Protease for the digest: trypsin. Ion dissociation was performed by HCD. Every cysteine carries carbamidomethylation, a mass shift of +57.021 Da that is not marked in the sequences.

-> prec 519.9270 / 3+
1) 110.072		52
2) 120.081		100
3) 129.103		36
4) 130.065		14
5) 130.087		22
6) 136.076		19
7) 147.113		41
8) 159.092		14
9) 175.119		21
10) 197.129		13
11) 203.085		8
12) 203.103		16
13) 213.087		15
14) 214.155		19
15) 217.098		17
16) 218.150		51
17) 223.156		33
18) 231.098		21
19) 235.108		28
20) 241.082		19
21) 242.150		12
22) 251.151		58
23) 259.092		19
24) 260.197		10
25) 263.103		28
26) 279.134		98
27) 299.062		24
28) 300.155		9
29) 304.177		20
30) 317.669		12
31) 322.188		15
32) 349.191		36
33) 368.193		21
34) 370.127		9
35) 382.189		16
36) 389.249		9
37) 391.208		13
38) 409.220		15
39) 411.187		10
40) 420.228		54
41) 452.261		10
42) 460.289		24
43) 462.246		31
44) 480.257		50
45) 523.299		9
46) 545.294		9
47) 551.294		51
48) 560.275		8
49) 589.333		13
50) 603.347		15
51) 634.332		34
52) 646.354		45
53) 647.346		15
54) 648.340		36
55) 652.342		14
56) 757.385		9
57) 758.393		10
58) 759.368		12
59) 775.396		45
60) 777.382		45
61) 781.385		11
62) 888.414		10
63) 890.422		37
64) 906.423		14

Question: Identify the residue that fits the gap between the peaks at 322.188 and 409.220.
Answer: That is a gap of 87.032, so it matches serine (S) (residue mass 87.032).

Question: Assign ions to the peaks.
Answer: 147.113 is y1 +K, 218.150 is y2 +A, 349.191 is y3 +M, 420.228 is y4 +A, 648.340 is y6 +EV, 777.382 is y7 +E, 906.423 is y8 +E, 251.151 is b2 +HL, 322.188 is b3 +A, 409.220 is b4 +S, 480.257 is b5 +A, 551.294 is b6 +A, 652.342 is b7 +T, 781.385 is b8 +E, 129.103 is y1-18, 130.087 is y1-17, 759.368 is y7-18, 888.414 is y8-18, 304.177 is b3-18, 391.208 is b4-18, 462.246 is b5-18, 634.332 is b7-18, 317.669 is b7-18^2, 382.189 is b8-18^2, 223.156 is a2, 452.261 is a5, 523.299 is a6, 203.085 is int. AM, 203.103 is int. TE-28, 213.087 is int. TE-18, 231.098 is int. TE, 241.082 is int. EE-18, 259.092 is int. EE, 300.155 is int. EVA, 110.072 is Imm-H

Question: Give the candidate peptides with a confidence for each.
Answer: HLASAATEEEVAMAK (99%)

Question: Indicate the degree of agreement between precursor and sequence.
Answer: The expected m/z is 519.9241, making the error +5.6 ppm.

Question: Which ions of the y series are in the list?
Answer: y1, y2, y3, y4, y6, y7 and y8.

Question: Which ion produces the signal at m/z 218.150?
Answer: That's y2 at m/z 218.150, in other words the last 2 residues (AK), charge 1+.